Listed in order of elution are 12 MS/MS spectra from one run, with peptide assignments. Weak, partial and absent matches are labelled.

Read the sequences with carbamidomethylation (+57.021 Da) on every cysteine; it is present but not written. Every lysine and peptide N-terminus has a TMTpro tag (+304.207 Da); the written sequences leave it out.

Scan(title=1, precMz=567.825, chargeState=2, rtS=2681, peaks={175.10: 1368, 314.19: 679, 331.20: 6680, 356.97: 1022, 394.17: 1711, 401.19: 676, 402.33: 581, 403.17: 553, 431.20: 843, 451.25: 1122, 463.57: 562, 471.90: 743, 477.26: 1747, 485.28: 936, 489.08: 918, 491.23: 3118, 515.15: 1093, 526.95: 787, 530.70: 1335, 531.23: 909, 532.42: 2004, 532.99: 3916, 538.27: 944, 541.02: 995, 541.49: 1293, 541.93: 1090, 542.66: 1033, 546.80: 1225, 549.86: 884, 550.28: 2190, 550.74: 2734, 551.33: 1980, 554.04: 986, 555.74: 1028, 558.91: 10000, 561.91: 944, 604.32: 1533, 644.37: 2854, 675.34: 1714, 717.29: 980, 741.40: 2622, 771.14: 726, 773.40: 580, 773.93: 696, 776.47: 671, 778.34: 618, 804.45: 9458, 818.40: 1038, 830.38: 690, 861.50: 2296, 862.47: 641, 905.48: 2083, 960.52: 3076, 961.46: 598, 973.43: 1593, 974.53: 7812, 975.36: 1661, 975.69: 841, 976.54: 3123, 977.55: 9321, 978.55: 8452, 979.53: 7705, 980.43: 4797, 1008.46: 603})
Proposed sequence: GEIAEGVR
Estimated probability: 75%
Competing matches: GELAEGVR (confidence 25%)
The I/L forms fit the peaks equally well.
Neutral mass: 1133.635 Da
Peak annotations (top candidate):
558.91: precursor-H2O(2+)
804.45: b5
331.20: y3
491.23: b2
960.52: b7
644.37: y6
861.50: b6
675.34: b4
604.32: b3
175.10: y1
531.23: y5
314.19: y3-NH3
776.47: a5
862.47: b6+i
961.46: b7+i
773.40: y7

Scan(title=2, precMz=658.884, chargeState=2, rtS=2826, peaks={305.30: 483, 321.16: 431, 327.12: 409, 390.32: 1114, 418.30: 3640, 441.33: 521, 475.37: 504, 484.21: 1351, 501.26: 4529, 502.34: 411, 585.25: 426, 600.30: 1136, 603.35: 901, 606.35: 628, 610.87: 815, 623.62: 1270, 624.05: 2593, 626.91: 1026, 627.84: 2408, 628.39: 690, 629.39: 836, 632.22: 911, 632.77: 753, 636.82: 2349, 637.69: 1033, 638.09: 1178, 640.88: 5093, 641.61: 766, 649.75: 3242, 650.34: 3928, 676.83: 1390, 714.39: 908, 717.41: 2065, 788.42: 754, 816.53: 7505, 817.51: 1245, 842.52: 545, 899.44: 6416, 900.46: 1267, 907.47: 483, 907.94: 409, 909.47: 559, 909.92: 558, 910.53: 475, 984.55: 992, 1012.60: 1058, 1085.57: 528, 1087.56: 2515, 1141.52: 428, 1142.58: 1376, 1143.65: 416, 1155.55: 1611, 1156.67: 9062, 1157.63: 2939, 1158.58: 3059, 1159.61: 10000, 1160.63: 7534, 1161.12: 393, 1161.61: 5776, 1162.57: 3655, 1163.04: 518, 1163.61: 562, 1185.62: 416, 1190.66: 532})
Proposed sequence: LGQNVPAGTR
Estimated probability: 99%
Competing matches: nothing close
PTMs: only the fixed ones | Molecular formula: C50[13C]7H98N16[15N]2O17 | Monoisotopic mass: 1315.7533 Da | Matched intensity: 34% | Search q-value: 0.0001 | Protein match: Iron-sulfur-binding reductase (KY5_4231c, A0A291QC13) | Protein positions: 33-42 | Neutral mass: 1315.753 Da
Peak annotations:
816.53: b5
899.44: y9
501.26: y5
650.34: precursor-H2O(2+)
418.30: b1
717.41: b4
1142.58: b9
484.21: y5-NH3
900.46: y9+i
817.51: b5+i
600.30: y6
390.32: a1
984.55: b7
714.39: y7
603.35: b3
788.42: a5
842.52: y8
475.37: b2
585.25: b3-H2O
1143.65: b9+i
502.34: y5+i

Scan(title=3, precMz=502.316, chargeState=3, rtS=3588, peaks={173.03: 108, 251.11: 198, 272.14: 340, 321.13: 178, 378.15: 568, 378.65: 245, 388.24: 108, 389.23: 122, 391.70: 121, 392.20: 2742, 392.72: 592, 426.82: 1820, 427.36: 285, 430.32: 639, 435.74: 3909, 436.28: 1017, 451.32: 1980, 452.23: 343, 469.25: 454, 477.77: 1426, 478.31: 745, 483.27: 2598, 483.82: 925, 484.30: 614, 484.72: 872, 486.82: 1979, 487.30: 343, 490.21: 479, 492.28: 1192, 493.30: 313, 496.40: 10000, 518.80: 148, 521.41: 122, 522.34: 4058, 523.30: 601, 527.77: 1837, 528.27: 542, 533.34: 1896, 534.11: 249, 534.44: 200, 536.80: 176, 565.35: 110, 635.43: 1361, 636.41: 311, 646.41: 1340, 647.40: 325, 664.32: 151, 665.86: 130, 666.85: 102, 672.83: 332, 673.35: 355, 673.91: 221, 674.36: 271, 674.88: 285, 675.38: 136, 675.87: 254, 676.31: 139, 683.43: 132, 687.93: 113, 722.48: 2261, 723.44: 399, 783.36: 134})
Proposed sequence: VELHSIAK
Estimated probability: 99%
Competing matches: nothing close
PTMs: only the fixed ones | Molecular formula: C56[13C]14H119N13[15N]4O18 | Monoisotopic mass: 1503.9270 Da | Matched intensity: 77% | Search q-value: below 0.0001 | Protein match: histidine kinase (KY5_1430c, A0A291Q4I7) | Protein positions: 249-256 | Neutral mass: 1503.926 Da
Peak annotations:
496.40: precursor-H2O(3+)
522.34: y2
435.74: b5(2+)
392.20: b4(2+)
483.27: b6-H2O(2+)
722.48: y4
451.32: y1
486.82: y6(2+)
533.34: b2
527.77: b7(2+)
426.82: b5-H2O(2+)
477.77: y6-H2O(2+)
635.43: y3
646.41: b3
492.28: b6(2+)
430.32: y5(2+)
523.30: y2+i
723.44: y4+i
452.23: y1+i
647.40: b3+i
636.41: y3+i

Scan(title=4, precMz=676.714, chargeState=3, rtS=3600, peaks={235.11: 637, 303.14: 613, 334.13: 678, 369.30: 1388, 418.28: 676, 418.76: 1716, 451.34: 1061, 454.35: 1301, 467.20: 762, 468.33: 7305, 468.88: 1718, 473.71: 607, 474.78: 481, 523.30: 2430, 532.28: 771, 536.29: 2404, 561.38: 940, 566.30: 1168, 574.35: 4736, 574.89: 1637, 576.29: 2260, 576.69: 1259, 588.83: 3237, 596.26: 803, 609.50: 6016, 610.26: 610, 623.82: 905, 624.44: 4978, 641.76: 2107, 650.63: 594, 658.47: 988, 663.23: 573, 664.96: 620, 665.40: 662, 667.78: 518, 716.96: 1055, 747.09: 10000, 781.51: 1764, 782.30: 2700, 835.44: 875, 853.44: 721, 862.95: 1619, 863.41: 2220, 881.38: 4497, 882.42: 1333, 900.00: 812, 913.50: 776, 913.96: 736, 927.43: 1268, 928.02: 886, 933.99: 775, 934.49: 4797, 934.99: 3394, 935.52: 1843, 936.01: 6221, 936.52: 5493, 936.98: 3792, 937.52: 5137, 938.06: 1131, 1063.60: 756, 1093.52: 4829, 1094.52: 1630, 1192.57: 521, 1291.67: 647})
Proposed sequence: KVVPDVGEEYER
Estimated probability: 99%
Competing matches: nothing close
PTMs: only the fixed ones | Molecular formula: C78[13C]14H148N18[15N]4O28 | Monoisotopic mass: 2027.1185 Da | Matched intensity: 30% | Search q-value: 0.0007 | Protein match: Exodeoxyribonuclease 7 large subunit (xseA, A0A291QFH6) | Protein positions: 265-276 | Neutral mass: 2027.120 Da
Peak annotations:
468.33: b3(2+)
1093.52: y9
574.35: b5(2+)
881.38: y7
782.30: y6
781.51: b9(2+)
418.76: b2(2+)
1094.52: y9+i
862.95: b10(2+)
369.30: b1(2+)
882.42: y7+i
927.43: b11(2+)
716.96: b8(2+)
623.82: b6(2+)
596.26: y4
467.20: y3
1291.67: y11
1192.57: y10

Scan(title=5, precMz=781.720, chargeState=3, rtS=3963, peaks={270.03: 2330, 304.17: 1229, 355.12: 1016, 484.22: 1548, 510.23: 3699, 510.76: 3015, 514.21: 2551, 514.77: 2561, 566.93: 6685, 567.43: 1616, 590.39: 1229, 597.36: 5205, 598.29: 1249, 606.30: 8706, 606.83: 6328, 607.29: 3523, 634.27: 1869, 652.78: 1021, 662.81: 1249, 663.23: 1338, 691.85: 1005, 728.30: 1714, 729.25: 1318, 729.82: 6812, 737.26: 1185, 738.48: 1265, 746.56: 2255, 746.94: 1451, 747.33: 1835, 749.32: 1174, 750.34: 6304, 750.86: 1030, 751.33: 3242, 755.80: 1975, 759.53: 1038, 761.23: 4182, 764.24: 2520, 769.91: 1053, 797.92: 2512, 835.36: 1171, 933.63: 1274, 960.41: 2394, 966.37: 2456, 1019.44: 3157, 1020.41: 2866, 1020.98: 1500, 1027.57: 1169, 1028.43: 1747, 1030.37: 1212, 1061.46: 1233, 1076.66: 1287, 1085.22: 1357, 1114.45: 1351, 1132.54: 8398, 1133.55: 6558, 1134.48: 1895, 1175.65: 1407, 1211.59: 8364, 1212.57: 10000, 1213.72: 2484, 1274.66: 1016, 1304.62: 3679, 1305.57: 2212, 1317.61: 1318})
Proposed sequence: GVECPGDLPSPSDPDLVER
Estimated probability: 99%
Competing matches: nothing close
PTMs: only the fixed ones | Molecular formula: C93[13C]7H160N24[15N]2O36S | Monoisotopic mass: 2342.1385 Da | Matched intensity: 37% | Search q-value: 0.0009 | Protein match: Quinolinate synthase (nadA, A0A291Q6P4) | Protein positions: 33-51 | Neutral mass: 2342.138 Da
Peak annotations:
606.30: y11(2+)
1132.54: b8
1211.59: y11
566.93: b8(2+)
1133.55: b8+i
750.34: b4
1019.44: b7
514.21: y9(2+)
728.30: y6
1020.98: b17(2+)
1085.22: b18(2+)
1114.45: y10 or b8-H2O
663.23: y12(2+)
304.17: y2
590.39: b3
749.32: y14(2+)
1027.57: y9
750.86: b12(2+)

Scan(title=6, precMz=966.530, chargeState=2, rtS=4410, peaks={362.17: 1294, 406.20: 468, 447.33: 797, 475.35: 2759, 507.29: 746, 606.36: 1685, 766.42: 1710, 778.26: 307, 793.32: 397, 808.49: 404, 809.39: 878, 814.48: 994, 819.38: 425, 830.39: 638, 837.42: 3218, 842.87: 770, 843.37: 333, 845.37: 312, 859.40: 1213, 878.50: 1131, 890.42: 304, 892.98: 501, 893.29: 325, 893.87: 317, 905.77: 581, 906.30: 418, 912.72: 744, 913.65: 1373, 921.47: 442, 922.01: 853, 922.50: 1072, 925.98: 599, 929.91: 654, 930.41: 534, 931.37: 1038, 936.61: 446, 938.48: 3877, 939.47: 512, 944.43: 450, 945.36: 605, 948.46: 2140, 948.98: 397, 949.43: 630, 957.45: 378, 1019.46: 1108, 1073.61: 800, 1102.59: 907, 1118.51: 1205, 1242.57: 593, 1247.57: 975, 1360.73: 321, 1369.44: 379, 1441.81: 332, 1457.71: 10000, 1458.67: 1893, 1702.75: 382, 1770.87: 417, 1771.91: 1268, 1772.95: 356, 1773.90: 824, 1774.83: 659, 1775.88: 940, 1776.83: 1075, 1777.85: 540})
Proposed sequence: GIPLEVCPTSNIATR
Estimated probability: 99%
Competing matches: nothing close
PTMs: only the fixed ones | Molecular formula: C77[13C]7H143N21[15N]2O26S | Monoisotopic mass: 1931.0471 Da | Matched intensity: 39% | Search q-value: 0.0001 | Protein match: Adenosine deaminase (KY5_5817, A0A291QHB6) | Protein positions: 253-267 | Neutral mass: 1931.045 Da
Peak annotations:
1457.71: y13
475.35: b2
1458.67: y13+i
913.65: b6
362.17: b1
859.40: y8
1118.51: y10
1019.46: y9
814.48: b5
1247.57: y11
1073.61: b7
447.33: a2
957.45: precursor-H2O(2+)
1360.73: y12

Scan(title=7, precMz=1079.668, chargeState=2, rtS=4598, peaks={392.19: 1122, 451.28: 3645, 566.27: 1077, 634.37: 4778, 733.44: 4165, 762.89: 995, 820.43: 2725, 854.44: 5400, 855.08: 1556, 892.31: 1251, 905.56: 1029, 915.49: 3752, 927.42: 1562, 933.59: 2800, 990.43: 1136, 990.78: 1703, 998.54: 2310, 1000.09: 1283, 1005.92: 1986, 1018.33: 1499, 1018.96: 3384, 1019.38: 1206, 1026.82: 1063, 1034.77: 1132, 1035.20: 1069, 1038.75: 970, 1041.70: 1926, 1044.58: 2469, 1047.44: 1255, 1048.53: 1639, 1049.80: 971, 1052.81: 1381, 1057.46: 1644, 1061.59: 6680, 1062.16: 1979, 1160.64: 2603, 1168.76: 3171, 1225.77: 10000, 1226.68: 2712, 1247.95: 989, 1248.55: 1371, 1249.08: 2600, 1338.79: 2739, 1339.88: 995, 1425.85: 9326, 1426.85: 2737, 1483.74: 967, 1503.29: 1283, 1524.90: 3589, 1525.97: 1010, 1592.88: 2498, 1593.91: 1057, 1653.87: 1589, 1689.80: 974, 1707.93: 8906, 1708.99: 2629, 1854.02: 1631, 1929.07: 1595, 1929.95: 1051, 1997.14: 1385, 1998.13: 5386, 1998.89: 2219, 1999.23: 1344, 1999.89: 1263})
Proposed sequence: SLEVSLGGLKDK
Estimated probability: 99%
Competing matches: nothing close
PTMs: only the fixed ones | Molecular formula: C78[13C]21H171N17[15N]6O28 | Monoisotopic mass: 2157.3191 Da | Matched intensity: 60% | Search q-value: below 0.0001 | Protein match: Outer membrane stress sensor protease DegS (KY5_2774, A0A291Q840) | Protein positions: 802-813 | Neutral mass: 2157.321 Da
Peak annotations:
1225.77: y6
1425.85: y8
1707.93: b11
854.44: b11(2+)
634.37: b3
733.44: b4
915.49: b6-H2O
451.28: y1
1524.90: y9
1168.76: y5
933.59: b6
1338.79: y7
1426.85: y8+i
820.43: b5
1226.68: y6+i
1708.99: b11+i
1160.64: b9
1592.88: b10
998.54: y3
1653.87: y10
1047.44: b8
990.43: b7
392.19: b1
566.27: y2
1593.91: b10+i
905.56: a6
1525.97: y9+i
762.89: y9(2+)
1339.88: y7+i

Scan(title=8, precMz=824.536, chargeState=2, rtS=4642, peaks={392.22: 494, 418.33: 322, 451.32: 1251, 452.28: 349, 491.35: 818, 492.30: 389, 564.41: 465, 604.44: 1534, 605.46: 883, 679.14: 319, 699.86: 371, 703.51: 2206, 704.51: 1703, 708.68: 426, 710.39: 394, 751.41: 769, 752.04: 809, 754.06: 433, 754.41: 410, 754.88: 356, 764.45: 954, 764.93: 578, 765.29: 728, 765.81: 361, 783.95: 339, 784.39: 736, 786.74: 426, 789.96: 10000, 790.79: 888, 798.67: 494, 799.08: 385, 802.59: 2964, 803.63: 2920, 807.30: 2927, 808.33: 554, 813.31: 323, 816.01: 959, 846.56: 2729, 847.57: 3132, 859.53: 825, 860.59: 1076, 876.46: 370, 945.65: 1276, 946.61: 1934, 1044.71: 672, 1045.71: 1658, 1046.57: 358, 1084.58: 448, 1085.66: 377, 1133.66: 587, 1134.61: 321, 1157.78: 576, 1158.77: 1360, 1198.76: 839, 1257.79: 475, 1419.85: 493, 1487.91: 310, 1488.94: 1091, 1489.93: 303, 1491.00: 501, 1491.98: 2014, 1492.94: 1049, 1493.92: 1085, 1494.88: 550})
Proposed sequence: SVIVVGPQLK
Estimated probability: 99%
Competing matches: nothing close
PTMs: only the fixed ones | Molecular formula: C64[13C]14H136N14[15N]4O19 | Monoisotopic mass: 1647.0580 Da | Matched intensity: 25% | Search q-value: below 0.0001 | Protein match: DNA-directed RNA polymerase subunit beta' (rpoC, A0ABY3WDV2) | Protein positions: 428-437 | Neutral mass: 1647.057 Da
Peak annotations:
802.59: b5
846.56: y5
703.51: b4
604.44: b3
945.65: y6
451.32: y1
859.53: b6
491.35: b2
1044.71: y7
1157.78: y8
392.22: b1
564.41: y2
1084.58: b8
1085.66: b8+i
452.28: y1+i

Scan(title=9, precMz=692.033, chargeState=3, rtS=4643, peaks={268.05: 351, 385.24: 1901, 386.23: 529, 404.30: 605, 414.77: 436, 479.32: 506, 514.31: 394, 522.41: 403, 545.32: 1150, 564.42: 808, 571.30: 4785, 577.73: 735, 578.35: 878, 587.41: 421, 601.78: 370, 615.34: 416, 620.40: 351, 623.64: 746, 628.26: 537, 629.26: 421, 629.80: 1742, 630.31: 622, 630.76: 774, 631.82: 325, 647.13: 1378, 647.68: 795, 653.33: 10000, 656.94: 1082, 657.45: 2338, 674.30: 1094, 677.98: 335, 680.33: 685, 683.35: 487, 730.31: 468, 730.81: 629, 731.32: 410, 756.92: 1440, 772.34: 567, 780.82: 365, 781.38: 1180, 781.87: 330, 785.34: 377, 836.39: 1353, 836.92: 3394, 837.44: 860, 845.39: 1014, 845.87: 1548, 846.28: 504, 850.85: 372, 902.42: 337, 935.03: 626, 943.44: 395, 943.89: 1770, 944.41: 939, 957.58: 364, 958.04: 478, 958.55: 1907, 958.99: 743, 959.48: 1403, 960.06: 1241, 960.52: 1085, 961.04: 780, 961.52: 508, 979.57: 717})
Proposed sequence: VPGVVAESESAETEPVAV
Estimated probability: 90%
Competing matches: nothing close
PTMs: only the fixed ones | Molecular formula: C84[13C]7H149N19[15N]2O33 | Monoisotopic mass: 2073.0802 Da | Matched intensity: 23% | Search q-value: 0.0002 | Protein match: N-acetylneuraminate synthase (KY5_4998, A0A291QES1) | Protein positions: 299-316 | Neutral mass: 2073.077 Da
Peak annotations:
836.92: b14-H2O(2+)
657.45: b4
385.24: y4
943.89: b16(2+)
845.87: b14(2+)
781.38: b13(2+)
656.94: b11-H2O(2+)
404.30: b1
386.23: y4+i
615.34: y6
514.31: y5
902.42: y9

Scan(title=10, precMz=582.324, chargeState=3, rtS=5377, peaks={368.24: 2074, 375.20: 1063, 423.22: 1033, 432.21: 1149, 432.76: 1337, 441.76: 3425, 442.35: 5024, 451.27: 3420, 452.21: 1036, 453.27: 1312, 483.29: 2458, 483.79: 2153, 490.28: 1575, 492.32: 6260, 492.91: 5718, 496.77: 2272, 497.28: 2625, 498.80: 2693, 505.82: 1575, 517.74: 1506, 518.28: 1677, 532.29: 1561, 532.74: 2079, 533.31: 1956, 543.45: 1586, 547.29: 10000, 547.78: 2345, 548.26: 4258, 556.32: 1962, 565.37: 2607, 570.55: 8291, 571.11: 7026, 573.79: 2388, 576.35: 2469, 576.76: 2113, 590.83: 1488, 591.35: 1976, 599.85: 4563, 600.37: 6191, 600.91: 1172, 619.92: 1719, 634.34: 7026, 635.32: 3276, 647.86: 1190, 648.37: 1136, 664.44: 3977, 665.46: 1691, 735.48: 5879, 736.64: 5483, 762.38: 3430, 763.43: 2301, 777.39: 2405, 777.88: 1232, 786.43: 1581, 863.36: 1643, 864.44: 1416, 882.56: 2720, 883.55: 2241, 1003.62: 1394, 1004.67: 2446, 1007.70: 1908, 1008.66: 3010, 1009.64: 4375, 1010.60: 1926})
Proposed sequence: FLVAFTQSGDTVR
Estimated probability: 99%
Competing matches: nothing close
PTMs: only the fixed ones | Molecular formula: C73[13C]7H126N18[15N]2O23 | Monoisotopic mass: 1743.9480 Da | Matched intensity: 35% | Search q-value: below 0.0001 | Neutral mass: 1743.950 Da
Peak annotations:
547.29: y5
634.34: y6
492.32: b6(2+)
735.48: b4
599.85: b8(2+)
664.44: b3
762.38: y7
635.32: y6+i
882.56: b5
565.37: b2
576.35: precursor-H2O(3+)
556.32: b7(2+)
665.46: b3+i
863.36: y8
490.28: y4
505.82: y9(2+)
590.83: y11(2+) or b8-H2O(2+)
432.21: y8(2+)
375.20: y3

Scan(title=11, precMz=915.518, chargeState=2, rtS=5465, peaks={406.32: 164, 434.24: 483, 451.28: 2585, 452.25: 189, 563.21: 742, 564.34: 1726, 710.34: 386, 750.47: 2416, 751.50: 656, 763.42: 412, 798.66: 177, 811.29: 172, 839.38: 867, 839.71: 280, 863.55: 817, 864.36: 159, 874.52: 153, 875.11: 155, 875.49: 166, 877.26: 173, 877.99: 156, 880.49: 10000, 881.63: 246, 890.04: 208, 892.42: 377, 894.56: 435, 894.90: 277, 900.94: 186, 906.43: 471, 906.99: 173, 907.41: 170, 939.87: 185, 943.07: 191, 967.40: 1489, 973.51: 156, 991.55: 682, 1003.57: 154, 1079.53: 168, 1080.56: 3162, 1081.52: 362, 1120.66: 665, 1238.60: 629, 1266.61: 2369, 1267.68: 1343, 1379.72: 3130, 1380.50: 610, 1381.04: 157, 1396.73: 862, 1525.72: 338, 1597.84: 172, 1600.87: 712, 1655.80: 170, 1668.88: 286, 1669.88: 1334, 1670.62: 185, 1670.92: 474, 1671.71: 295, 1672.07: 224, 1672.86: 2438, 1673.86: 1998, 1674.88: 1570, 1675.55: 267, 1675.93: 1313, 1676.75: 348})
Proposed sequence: EEFEQLWLK
Estimated probability: 99%
Competing matches: nothing close
PTMs: only the fixed ones | Molecular formula: C74[13C]14H134N14[15N]4O23 | Monoisotopic mass: 1829.0220 Da | Matched intensity: 48% | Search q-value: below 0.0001 | Protein match: Putative membrane protein (KY5_5094c, A0A291QES8) | Protein positions: 200-208 | Neutral mass: 1829.021 Da
Peak annotations:
1080.56: b6
1379.72: b8
451.28: y1
750.47: y3
1266.61: b7
564.34: y2
967.40: b5
1267.68: y7
839.38: b4
1396.73: y8
863.55: y4
563.21: b2
991.55: y5
1120.66: y6
751.50: y3+i
1238.60: a7
906.43: precursor-H2O(2+)
710.34: b3
1081.52: b6+i
452.25: y1+i
864.36: y4+i

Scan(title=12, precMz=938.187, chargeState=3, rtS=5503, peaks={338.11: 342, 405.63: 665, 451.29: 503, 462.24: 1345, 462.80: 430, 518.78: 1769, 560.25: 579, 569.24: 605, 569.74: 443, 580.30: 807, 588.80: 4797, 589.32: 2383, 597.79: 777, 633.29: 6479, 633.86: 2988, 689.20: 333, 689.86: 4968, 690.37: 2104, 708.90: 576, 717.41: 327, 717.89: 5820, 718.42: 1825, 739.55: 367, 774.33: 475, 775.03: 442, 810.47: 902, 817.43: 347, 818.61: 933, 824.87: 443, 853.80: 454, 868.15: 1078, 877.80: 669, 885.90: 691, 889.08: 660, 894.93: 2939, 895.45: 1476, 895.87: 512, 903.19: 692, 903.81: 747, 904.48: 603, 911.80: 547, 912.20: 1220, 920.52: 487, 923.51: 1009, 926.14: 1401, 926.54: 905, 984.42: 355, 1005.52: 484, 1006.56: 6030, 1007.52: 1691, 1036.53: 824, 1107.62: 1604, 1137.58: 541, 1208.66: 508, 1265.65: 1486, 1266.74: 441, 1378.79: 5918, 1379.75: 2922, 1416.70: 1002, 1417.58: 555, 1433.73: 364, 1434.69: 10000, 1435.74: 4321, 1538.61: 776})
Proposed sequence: AYAEALITGALPETTPTDIEK
Estimated probability: 99%
Competing matches: nothing close
PTMs: only the fixed ones | Molecular formula: C114[13C]14H208N24[15N]4O41 | Monoisotopic mass: 2811.5403 Da | Matched intensity: 65% | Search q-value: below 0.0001 | Protein match: Putative DNA-binding protein (KY5_3491, A0A291Q9Y5) | Protein positions: 126-146 | Neutral mass: 2811.539 Da
Peak annotations:
1434.69: y10
633.29: b10(2+)
1006.56: y6
1378.79: b11
717.89: y10(2+)
689.86: b11(2+)
1435.74: y10+i
894.93: b15-H2O(2+)
1379.75: b11+i
518.78: b7(2+)
1007.52: y6+i
1107.62: y7
1265.65: b10
462.24: b6(2+)
923.51: b6
1416.70: y10-H2O
810.47: b5
1036.53: b7
580.30: y2
889.08: y14(2+)
708.90: y10-H2O(2+)
1417.58: y10-H2O+i
1208.66: y8
451.29: y1
774.33: y11(2+)
1266.74: b10+i

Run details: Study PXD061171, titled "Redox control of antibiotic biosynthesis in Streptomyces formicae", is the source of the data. Source species: Streptomyces formicae. Sample conditions: material: whole-cell biomass; medium: SFM agar; time: 5 days growth. The peptides result from digestion with trypsin. Instrument: Orbitrap Eclipse (fragmentation by CID). Fragment tolerance: 0.5 m/z.